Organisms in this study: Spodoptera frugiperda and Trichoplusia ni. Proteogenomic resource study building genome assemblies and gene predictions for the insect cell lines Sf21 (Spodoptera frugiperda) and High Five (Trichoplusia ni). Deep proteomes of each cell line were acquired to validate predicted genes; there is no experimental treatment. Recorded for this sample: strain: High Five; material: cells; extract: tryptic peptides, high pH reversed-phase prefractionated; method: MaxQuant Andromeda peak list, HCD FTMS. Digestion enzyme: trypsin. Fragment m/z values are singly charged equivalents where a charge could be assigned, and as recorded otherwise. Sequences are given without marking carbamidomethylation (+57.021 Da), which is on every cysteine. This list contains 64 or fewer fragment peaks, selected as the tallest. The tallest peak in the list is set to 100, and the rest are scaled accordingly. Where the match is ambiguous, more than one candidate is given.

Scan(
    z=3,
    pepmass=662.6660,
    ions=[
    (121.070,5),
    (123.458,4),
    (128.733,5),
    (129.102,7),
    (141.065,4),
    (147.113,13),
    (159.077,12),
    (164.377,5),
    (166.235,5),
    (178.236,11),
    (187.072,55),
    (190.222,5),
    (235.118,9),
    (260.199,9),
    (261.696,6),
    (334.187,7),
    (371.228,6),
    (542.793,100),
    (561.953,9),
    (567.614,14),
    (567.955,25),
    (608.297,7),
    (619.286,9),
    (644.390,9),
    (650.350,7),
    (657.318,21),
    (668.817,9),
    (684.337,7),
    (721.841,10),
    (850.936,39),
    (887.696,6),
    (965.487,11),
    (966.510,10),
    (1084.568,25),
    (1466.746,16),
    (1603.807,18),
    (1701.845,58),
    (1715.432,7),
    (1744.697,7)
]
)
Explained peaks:
y1: 147.113
y2: 260.199
y5: 650.350
y8: 965.487
y11++: 684.337
y12: 1466.746
y13: 1603.807
y14++: 850.936
b2: 187.072
b11++: 619.286
b12++: 668.817
y1-H2O: 129.102
y3-NH3: 371.228
a2: 159.077
VPH internal: 334.187
Proposed sequence: GEVPHVHHQTDVFDQIK
ID confidence: 99%
Modified residues: none
Formula: C88H132N26O27
Theoretical neutral mass: 1984.9755 Da
Precursor error: +0.3 ppm
Backbone bonds with an ion: 10 of 16
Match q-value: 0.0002
From protein: F-actin monooxygenase (LOC113503945, A0A7E5WP12)
Location: 605-621
Observed mass: 1984.976 Da